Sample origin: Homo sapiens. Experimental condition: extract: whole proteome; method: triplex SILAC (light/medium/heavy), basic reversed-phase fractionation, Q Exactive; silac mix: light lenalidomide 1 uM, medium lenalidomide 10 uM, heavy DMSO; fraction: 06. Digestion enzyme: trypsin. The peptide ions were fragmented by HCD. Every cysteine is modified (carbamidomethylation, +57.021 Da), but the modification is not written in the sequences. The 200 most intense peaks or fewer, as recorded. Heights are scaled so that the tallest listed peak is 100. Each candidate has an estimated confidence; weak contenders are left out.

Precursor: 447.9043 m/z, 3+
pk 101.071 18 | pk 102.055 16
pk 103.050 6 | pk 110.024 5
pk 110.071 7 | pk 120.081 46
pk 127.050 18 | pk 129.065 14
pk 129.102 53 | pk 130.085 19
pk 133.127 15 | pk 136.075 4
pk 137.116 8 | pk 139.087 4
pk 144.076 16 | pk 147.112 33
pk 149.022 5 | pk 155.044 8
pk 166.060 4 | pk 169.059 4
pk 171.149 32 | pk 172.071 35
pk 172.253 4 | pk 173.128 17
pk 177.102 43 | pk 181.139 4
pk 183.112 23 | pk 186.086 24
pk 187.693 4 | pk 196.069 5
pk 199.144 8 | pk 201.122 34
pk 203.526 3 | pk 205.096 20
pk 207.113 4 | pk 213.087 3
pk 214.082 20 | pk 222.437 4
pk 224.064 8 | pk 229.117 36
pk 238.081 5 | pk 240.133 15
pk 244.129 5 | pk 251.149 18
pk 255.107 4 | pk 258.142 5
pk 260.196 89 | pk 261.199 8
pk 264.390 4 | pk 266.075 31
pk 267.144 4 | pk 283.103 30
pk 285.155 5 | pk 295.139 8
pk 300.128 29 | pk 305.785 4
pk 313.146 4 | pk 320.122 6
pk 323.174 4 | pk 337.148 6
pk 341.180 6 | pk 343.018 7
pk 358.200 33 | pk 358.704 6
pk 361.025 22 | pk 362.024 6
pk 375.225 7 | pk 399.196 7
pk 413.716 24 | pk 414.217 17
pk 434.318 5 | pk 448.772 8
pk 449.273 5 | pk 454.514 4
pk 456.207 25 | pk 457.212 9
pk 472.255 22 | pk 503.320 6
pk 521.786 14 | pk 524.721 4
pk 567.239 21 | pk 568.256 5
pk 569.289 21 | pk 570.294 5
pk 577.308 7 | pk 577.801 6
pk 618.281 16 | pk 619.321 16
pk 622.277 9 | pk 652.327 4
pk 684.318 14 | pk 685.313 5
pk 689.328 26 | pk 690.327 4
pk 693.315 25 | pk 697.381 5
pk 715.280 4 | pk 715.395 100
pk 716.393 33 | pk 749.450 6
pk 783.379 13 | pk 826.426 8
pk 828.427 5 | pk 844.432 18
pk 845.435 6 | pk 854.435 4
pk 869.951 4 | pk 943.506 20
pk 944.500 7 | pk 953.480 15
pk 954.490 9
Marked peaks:
y1+ +K 147.112
y2+ +L 260.196
y3+ +D 375.225
y4+ +K 503.320
y6+ +PD 715.395
y6++ 358.200
y7+ +E 844.432
y8+ +V 943.506
y8++ 472.255
y9++ +V 521.786
b2+ +NG 172.071
b3+ +Q 300.128
b4+ +V 399.196
y1-H2O+ 129.102
y1-NH3+ 130.085
y6-H2O+ 697.381
y7-H2O+ 826.426
y7-H2O++ 413.716
y10-NH3++ 577.308
b2-NH3+ 155.044
b3-NH3+ 283.103
a2+ 144.076
internal GQV 285.155
internal PDK 341.180
internal PDKD 456.207
internal PDKDL 569.289
immonium Q 101.071
immonium E 102.055
y2+ isotope 261.199
y6++ isotope 358.704
y7-H2O++ isotope 414.217
internal PDKD isotope 457.212
internal PDKDL isotope 570.294
y6+ isotope 716.393
y7+ isotope 845.435
Rank 1: NGQVVEPDKDLK
Chance of being right: 99%
Modified residues: none
Molecular formula: C57H96N16O21
Error: -1.9 ppm
Cleavages seen: 9 of 11
Protein's organism: Homo sapiens
Stretches of unproven order: N1-G2, P7-D8